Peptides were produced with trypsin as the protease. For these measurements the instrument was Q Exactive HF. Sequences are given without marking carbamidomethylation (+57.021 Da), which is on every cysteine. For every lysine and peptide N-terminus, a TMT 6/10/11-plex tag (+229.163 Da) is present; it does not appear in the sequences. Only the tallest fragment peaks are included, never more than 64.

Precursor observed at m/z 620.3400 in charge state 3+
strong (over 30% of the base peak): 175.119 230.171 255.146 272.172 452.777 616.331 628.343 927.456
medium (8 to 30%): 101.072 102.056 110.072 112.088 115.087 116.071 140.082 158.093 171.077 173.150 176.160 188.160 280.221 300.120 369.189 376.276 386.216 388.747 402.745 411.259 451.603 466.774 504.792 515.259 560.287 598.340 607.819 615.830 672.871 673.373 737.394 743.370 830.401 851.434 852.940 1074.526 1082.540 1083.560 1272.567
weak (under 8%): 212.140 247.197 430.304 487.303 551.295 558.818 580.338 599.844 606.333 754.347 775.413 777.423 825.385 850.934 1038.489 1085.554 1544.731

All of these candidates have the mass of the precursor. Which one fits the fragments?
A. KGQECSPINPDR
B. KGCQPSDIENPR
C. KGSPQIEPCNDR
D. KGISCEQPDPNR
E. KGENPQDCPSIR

B - KGCQPSDIENPR.

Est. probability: 0.90
Explained peaks: immonium Q at 101.07, immonium E at 102.06, immonium R-17 at 112.09, y1-17 at 158.09, y1 at 175.12, intact tag at 230.17, y2-17 at 255.15, y2 at 272.17, internal PSD at 300.12, y3-17 at 369.19, y3 at 386.22, b3^2+ at 402.75, b4^2+ at 466.77, y4 at 515.26, b6^2+ at 558.82, b7-17^2+ at 607.82, b7^2+ at 616.33, y5 at 628.34, b8^2+ at 672.87, b8^2+ M+1 at 673.37, b9^2+ at 737.39, y6 at 743.37, y7 at 830.40, y8 at 927.46, y9-17 at 1038.49, y11 at 1272.57